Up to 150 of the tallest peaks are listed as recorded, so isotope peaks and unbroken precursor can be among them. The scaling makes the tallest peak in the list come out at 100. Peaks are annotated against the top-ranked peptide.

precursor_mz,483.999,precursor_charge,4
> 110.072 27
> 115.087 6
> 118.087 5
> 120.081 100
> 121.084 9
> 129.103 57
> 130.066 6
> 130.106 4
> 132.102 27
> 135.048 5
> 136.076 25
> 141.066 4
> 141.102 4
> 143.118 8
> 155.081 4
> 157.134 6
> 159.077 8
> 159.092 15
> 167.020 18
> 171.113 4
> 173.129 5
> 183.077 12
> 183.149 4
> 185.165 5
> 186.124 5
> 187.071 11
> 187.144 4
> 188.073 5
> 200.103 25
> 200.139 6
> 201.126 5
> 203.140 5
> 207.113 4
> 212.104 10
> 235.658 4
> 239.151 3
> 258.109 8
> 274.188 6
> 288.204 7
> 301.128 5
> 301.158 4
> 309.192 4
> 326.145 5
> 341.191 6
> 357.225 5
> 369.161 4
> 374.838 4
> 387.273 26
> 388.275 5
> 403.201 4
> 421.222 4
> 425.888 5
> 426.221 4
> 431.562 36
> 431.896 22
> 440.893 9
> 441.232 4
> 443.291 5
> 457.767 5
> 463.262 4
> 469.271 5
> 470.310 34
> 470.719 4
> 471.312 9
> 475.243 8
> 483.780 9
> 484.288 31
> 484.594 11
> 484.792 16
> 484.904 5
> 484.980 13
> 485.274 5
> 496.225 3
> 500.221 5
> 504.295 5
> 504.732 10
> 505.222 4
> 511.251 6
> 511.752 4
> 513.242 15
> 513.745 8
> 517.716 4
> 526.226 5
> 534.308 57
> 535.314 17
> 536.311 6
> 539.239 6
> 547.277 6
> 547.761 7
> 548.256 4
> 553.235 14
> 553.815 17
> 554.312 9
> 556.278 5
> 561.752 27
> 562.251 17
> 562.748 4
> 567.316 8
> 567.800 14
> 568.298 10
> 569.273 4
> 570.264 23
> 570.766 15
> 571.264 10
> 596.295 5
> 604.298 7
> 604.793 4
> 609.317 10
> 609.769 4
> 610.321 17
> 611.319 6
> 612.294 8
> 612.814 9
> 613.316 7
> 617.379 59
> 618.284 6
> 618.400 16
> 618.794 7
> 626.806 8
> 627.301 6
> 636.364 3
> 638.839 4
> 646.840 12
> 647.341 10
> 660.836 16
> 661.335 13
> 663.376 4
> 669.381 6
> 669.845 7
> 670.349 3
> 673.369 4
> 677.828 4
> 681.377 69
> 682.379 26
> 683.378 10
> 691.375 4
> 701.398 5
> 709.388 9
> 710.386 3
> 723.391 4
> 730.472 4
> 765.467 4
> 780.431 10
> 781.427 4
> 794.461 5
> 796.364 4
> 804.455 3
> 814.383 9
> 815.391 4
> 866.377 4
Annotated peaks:
y1 +L 132.102
y2 +R 288.204
y3 +V 387.273
y4 +M(ox) 534.308
y5 +F 681.377
y5++ 341.191
y6 +L 794.461
b2 +AQ 200.103
b4 +YH 500.221
b7 +AKD 814.383
b9++ +PN 513.242
b10++ +N 570.264
b11++ +L 626.806
y4-CH4SO 470.310
y5-CH4SO 617.379
y5-CH4SO++ 309.192
b2-NH3 183.077
b9-NH3++ 504.732
b10-NH3++ 561.752
internal AK 200.139
internal PN 212.104
internal YH 301.128
internal PNN 326.145
imm(H) 110.072
imm(F) 120.081
imm(Y) 136.076
imm(F) M+1 121.084
y3 M+1 388.275
y4-CH4SO M+1 471.312
b9++ M+1 513.745
y4 M+1 535.314
b10-NH3++ M+1 562.251
b10-NH3++ M+2 562.748
b10++ M+1 570.766
b10++ M+2 571.264
y5 M+1 682.379
y5 M+2 683.378
b7 M+1 815.391
Proposed sequence: AQYHAKDPNNLFM(ox)VRL - confident, 99%
Monoisotopic mass: 1931.9676 Da; Intensity explained: 47%; From protein: 26S proteasome non-ATPase regulatory subunit 2 (PSMD2, Q13200); Taxon: Homo sapiens

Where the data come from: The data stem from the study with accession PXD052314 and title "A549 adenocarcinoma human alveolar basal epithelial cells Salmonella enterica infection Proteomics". Organisms in this study: Escherichia coli and Homo sapiens. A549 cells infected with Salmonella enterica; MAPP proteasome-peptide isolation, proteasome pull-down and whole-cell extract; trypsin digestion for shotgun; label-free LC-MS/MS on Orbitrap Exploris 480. Sample details: strain: A549; material: cells. Was there a digestion step? No, the peptides were measured without protease treatment. Peptides were fragmented with HCD and the spectra were recorded on Orbitrap Exploris 480.